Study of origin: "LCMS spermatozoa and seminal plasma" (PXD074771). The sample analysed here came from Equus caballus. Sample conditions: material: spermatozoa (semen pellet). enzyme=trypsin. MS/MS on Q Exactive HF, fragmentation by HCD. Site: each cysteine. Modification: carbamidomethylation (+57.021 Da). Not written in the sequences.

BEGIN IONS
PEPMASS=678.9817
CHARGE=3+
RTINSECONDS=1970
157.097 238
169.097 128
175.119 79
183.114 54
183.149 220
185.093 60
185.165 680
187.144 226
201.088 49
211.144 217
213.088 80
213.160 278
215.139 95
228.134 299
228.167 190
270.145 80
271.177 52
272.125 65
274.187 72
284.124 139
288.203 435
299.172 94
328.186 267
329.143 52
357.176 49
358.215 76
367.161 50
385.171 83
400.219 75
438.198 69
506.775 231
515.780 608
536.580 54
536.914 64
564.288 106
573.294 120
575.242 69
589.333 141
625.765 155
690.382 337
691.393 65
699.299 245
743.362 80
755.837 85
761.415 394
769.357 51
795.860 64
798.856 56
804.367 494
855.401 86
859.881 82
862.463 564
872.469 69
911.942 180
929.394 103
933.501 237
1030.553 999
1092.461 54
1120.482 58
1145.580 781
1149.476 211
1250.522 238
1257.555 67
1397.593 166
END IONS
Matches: {"GVAAEPLFTGYCNHEDRV": "very strong, 99%"}
Monoisotopic mass: 2033.9265 Da | Error: -1.6 ppm | Share of listed intensity explained: 25% | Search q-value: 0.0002 | From protein: Beta-hexosaminidase (HEXB, F6VE62) | Neutral mass: 2033.923 Da
Identified fragments:
y13++ 804.367
b3 228.134
y11++ 699.299
b2 157.097
y10 1250.522
y9 1149.476
y11 1397.593
y10++ 625.765
y7 929.394
b4 299.172
y12++ 755.837
y14-H2O++ 859.881
int PLF 358.215
y2 274.187
y9++ 575.242
int AAE 272.125
y13-NH3++ 795.860
y8 1092.461
a4 271.177
y6 769.357
Looks chimeric with: VIDPATATSVDLR, 2+, precursor 679.37. Ions: y1 175.119, b2 213.160, y2 288.203, b3 328.186, y5 589.333, y6 690.382, y7 761.415, y8 862.463, y9 933.501, y10 1030.553, y11 1145.580